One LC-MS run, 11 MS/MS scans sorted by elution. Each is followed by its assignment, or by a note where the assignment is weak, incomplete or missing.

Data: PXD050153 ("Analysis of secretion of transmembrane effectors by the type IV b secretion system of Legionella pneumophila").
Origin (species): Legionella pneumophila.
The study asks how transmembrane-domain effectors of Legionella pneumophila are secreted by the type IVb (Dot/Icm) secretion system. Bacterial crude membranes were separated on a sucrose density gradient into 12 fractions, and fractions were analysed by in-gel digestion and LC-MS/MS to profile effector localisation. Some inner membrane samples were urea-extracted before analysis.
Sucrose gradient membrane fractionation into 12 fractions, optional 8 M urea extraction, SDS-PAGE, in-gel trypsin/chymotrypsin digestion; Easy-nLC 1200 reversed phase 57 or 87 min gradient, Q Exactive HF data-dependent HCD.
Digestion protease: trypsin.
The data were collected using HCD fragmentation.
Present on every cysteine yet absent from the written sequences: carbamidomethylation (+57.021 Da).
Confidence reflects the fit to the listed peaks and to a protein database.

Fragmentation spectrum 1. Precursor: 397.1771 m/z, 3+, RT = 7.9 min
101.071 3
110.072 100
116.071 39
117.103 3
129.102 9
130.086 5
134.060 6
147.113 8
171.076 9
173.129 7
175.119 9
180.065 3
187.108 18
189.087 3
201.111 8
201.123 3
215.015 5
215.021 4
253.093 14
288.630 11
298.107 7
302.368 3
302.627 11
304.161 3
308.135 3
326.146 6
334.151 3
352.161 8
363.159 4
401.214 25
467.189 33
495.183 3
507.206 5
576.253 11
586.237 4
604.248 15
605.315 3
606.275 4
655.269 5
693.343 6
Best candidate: no peptide assigned
Precursor neutral mass: 1188.509 Da

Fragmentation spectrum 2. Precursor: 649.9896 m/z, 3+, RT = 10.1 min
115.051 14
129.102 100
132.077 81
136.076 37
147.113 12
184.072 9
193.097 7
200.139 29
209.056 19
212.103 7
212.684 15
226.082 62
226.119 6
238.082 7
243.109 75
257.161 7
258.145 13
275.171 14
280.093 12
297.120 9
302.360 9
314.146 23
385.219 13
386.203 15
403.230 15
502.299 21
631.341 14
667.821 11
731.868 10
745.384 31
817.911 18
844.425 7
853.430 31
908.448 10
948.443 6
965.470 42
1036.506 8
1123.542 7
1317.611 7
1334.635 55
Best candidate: NQATAKPNSAGYNEVQQK (99%)
Mods: none; Precursor error: +1.2 ppm; Explained intensity: 80%; Precursor neutral mass: 1946.947 Da
Peak identities:
115.051 14 none
129.102 100 y1-H2O
132.077 81 none
136.076 37 Y immonium
147.113 12 y1
184.072 9 none
193.097 7 none
200.139 29 internal AK
209.056 19 none
212.103 7 internal PN
212.684 15 none
226.082 62 b2-NH3
226.119 6 none
238.082 7 none
243.109 75 b2
257.161 7 y2-H2O
258.145 13 y2-NH3
275.171 14 y2
280.093 12 none
297.120 9 b3-NH3
302.360 9 none
314.146 23 b3
385.219 13 y3-H2O
386.203 15 y3-NH3
403.230 15 y3
502.299 21 y4
631.341 14 y5
667.821 11 y12++
731.868 10 y13++
745.384 31 y6
817.911 18 y15++
844.425 7 y16-H2O++
853.430 31 y16++
908.448 10 y7
948.443 6 y8-NH3
965.470 42 y8
1036.506 8 y9
1123.542 7 y10
1317.611 7 b13
1334.635 55 y12

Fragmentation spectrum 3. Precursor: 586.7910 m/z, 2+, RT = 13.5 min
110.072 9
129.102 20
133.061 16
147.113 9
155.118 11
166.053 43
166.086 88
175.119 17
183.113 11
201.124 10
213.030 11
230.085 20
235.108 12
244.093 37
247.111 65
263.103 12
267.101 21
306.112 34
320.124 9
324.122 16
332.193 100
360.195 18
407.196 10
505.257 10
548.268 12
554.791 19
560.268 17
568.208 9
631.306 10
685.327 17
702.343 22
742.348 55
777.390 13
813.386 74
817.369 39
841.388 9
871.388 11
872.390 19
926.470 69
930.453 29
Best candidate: none found
Precursor neutral mass: 1171.567 Da

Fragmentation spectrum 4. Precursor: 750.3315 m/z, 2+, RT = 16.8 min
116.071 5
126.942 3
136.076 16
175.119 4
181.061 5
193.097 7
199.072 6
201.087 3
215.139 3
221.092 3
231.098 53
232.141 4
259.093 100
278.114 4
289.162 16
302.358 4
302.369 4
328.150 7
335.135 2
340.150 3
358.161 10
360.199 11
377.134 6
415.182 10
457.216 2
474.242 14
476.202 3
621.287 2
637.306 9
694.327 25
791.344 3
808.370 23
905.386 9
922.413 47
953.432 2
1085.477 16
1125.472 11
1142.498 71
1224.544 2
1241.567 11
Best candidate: unassigned
Precursor neutral mass: 1498.648 Da

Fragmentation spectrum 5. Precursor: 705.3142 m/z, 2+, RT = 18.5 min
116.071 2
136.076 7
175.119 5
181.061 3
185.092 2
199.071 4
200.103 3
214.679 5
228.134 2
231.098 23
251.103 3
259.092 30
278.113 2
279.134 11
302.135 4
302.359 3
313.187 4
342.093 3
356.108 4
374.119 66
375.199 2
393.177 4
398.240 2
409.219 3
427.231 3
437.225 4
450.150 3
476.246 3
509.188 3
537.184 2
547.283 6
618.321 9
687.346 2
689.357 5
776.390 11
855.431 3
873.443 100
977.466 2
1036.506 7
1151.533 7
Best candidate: no reliable match
Precursor neutral mass: 1408.614 Da

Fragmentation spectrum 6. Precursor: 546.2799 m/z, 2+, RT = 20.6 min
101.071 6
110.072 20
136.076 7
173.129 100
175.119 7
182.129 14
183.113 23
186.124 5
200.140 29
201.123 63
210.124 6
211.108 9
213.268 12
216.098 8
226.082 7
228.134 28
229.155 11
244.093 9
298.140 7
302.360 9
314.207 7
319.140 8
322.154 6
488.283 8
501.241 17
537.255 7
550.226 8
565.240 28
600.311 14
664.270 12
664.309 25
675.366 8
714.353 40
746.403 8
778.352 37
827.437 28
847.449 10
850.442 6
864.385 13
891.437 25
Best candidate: SLLNVNEM(ox)R (99%)
Mods: oxidation on M8; Precursor error: +1.1 ppm; Explained intensity: 72%; Precursor neutral mass: 1090.545 Da
Peak identities:
101.071 6 none
110.072 20 none
136.076 7 none
173.129 100 a2
175.119 7 y1
182.129 14 none
183.113 23 b2-H2O
186.124 5 none
200.140 29 internal LN-CO
201.123 63 b2
210.124 6 none
211.108 9 none
213.268 12 none
216.098 8 internal NE-CO
226.082 7 internal NE-H2O
228.134 28 internal LN
229.155 11 none
244.093 9 internal NE
298.140 7 none
302.360 9 none
314.207 7 b3
319.140 8 none
322.154 6 y2
488.283 8 none
501.241 17 y4-CH4SO
537.255 7 none
550.226 8 none
565.240 28 y4
600.311 14 y5-CH4SO
664.270 12 none
664.309 25 y5
675.366 8 none
714.353 40 y6-CH4SO
746.403 8 none
778.352 37 y6
827.437 28 y7-CH4SO
847.449 10 none
850.442 6 none
864.385 13 none
891.437 25 y7

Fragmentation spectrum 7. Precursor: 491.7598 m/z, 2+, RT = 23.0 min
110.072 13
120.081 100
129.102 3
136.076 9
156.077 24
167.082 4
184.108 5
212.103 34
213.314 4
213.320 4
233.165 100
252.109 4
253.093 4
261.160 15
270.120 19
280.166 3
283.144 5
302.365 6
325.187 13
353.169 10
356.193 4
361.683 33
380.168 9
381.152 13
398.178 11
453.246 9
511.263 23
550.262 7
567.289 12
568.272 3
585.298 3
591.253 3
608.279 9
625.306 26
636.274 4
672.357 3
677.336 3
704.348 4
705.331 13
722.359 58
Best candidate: FLPNIQNH (99%)
Mods: none; Precursor error: +1.9 ppm; Explained intensity: 89%; Precursor neutral mass: 981.505 Da
Peak identities:
110.072 13 H immonium
120.081 100 F immonium
129.102 3 none
136.076 9 none
156.077 24 y1
167.082 4 none
184.108 5 internal PN-CO
212.103 34 internal PN
213.314 4 none
213.320 4 none
233.165 100 a2
252.109 4 y2-H2O
253.093 4 y2-NH3
261.160 15 b2
270.120 19 y2
280.166 3 none
283.144 5 none
302.365 6 none
325.187 13 internal LPN
353.169 10 y6-NH3++
356.193 4 internal NIQ
361.683 33 y6++
380.168 9 y3-H2O
381.152 13 y3-NH3
398.178 11 y3
453.246 9 internal PNIQ
511.263 23 y4
550.262 7 none
567.289 12 internal PNIQN
568.272 3 none
585.298 3 none
591.253 3 none
608.279 9 y5-NH3
625.306 26 y5
636.274 4 none
672.357 3 none
677.336 3 none
704.348 4 none
705.331 13 y6-NH3
722.359 58 y6

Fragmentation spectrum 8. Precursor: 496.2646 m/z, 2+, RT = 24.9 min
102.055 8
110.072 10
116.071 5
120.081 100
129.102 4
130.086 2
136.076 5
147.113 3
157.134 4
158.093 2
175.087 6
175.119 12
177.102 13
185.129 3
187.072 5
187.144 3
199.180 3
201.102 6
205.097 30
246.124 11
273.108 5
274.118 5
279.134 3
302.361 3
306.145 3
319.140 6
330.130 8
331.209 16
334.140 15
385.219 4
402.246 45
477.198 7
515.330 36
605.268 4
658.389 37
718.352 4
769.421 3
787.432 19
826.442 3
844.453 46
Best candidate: no confident match
Precursor neutral mass: 990.515 Da

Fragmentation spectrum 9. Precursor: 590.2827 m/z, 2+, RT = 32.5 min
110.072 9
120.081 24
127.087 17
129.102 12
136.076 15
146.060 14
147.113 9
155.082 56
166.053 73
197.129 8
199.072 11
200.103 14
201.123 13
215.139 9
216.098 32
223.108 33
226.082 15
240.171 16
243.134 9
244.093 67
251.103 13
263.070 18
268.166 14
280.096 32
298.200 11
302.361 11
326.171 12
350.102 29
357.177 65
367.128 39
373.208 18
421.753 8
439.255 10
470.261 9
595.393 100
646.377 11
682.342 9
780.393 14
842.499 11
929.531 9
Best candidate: NEILETISNM(ox) (99%)
Mods: oxidation on M10; Precursor error: +1.6 ppm; Explained intensity: 48%; Precursor neutral mass: 1178.551 Da
Peak identities:
110.072 9 none
120.081 24 none
127.087 17 none
129.102 12 none
136.076 15 none
146.060 14 none
147.113 9 none
155.082 56 none
166.053 73 y1
197.129 8 internal TI-H2O
199.072 11 none
200.103 14 none
201.123 13 internal IS
215.139 9 internal TI
216.098 32 a2
223.108 33 none
226.082 15 b2-H2O
240.171 16 none
243.134 9 internal EI
244.093 67 b2
251.103 13 none
263.070 18 y2-NH3
268.166 14 none
280.096 32 y2
298.200 11 none
302.361 11 none
326.171 12 none
350.102 29 y3-NH3
357.177 65 b3
367.128 39 y3
373.208 18 none
421.753 8 none
439.255 10 none
470.261 9 b4
595.393 100 none
646.377 11 none
682.342 9 b6-H2O
780.393 14 none
842.499 11 none
929.531 9 none

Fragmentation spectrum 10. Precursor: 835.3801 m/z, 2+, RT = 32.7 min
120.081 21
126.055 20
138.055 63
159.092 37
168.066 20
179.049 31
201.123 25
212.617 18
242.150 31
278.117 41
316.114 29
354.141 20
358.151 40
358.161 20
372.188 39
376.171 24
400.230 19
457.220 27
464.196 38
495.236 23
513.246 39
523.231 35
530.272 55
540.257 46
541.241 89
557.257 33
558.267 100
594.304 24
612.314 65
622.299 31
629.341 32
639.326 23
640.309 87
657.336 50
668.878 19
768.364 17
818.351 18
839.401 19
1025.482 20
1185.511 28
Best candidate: QGNALCWATSGGSGFR picked at isotope +1 (45%); QGN(deam)ALCWATSGGSGFR (15%)
Precursor neutral mass: 1668.746 Da (M+1 peak)
Peak identities for the first candidate:
120.081 21 F immonium
126.055 20 none
138.055 63 none
159.092 37 W immonium
168.066 20 none
179.049 31 none
201.123 25 none
212.617 18 none
242.150 31 none
278.117 41 none
316.114 29 none
354.141 20 b4-NH3
358.151 40 none
358.161 20 none
372.188 39 none
376.171 24 y8-NH3++
400.230 19 none
457.220 27 none
464.196 38 none
495.236 23 none
513.246 39 y10++
523.231 35 none
530.272 55 none
540.257 46 none
541.241 89 none
557.257 33 none
558.267 100 none
594.304 24 none
612.314 65 none
622.299 31 none
629.341 32 none
639.326 23 none
640.309 87 none
657.336 50 none
668.878 19 none
768.364 17 y8
818.351 18 none
839.401 19 y9
1025.482 20 y10
1185.511 28 y11

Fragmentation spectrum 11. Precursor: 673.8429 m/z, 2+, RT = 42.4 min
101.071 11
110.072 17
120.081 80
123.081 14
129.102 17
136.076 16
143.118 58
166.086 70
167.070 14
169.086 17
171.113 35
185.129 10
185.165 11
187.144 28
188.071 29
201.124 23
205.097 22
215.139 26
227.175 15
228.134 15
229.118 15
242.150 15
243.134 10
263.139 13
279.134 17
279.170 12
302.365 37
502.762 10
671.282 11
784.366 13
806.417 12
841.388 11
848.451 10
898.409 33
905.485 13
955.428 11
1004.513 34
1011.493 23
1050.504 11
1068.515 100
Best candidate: GEVHTM(ox)LGGLGIF (99%)
Mods: oxidation on M6; Precursor error: +0.9 ppm; Explained intensity: 60%; Precursor neutral mass: 1345.671 Da
Peak identities:
101.071 11 none
110.072 17 H immonium
120.081 80 F immonium
123.081 14 none
129.102 17 none
136.076 16 none
143.118 58 internal LG-CO
166.086 70 y1
167.070 14 none
169.086 17 none
171.113 35 internal LG
185.129 10 none
185.165 11 none
187.144 28 none
188.071 29 none
201.124 23 internal EV-CO
205.097 22 none
215.139 26 none
227.175 15 none
228.134 15 internal LGG
229.118 15 internal EV
242.150 15 none
243.134 10 none
263.139 13 none
279.134 17 none
279.170 12 y2
302.365 37 none
502.762 10 none
671.282 11 b6
784.366 13 b7
806.417 12 none
841.388 11 b8
848.451 10 none
898.409 33 b9
905.485 13 none
955.428 11 none
1004.513 34 b11-CH4SO
1011.493 23 b10
1050.504 11 b11-H2O
1068.515 100 b11